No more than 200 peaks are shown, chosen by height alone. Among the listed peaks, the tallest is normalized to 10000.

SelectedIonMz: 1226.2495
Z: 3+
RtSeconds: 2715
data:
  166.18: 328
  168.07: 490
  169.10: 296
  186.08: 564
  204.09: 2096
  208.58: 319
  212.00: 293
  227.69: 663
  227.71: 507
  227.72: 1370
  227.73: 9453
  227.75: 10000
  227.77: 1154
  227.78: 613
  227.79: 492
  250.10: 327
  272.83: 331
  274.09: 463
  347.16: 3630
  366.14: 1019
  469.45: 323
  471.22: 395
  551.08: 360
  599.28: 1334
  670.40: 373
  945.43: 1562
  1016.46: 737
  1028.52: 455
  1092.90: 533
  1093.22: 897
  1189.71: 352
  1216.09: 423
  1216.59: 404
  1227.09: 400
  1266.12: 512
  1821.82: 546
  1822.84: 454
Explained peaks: 250.10 = y(3), 347.16 = y(4), 945.43 = y(10), 1016.46 = y(11), 1821.82 = b(18)
What it could be:
  TEAGATSVLTQMADQSTEPALSQIVMAPSSQAQPSGS [60%]
Precursor neutral mass: 3675.727 Da

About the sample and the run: The proteins underwent trypsin digestion. Precursor fragmentation: HCD.